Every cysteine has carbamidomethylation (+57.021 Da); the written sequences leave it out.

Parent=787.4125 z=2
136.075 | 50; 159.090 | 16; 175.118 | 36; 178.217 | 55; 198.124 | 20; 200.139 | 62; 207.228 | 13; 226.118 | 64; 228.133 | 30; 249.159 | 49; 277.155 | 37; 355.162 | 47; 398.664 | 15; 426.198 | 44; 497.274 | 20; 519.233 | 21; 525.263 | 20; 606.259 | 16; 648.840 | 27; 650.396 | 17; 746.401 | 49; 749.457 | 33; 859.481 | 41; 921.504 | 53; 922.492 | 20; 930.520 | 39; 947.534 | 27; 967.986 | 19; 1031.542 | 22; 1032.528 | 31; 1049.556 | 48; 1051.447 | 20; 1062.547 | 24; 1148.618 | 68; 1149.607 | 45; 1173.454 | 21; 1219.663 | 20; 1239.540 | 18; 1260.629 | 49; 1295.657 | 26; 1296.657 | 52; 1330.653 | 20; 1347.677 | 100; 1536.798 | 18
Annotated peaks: 650.396 = y6; 749.457 = y7 +V; 921.504 = y9 +GD; 1049.556 = y10 +Q; 1148.618 = y11 +V; 1219.663 = y12 +A; 226.118 = b2 +PQ; 355.162 = b3 +E; 426.198 = b4 +A; 525.263 = b5 +V; 1031.542 = y10-H2O; 1032.528 = y10-NH3; 198.124 = a2; 497.274 = a5
Call: PQEAVQGDVGSFVLK [0.99]
Calculated monoisotopic mass: 1572.8148 Da
Mass error: -2.7 ppm
Explained intensity: 33%
Bonds covered: 7 of 14
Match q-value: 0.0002
Neutral mass: 1572.810 Da
Residues whose order the peaks leave open: P1-Q2, G7-D8, G10-K15

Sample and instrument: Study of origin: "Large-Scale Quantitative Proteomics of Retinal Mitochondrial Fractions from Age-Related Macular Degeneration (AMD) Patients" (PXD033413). This one is from Homo sapiens. Conditions of this sample: material: retinal pigment epithelium, organelle-enriched fraction; clinical group: no AMD (Minnesota Grading System stage 1). Protein digestion was performed with trypsin. Spectrometer: Orbitrap Fusion Lumos.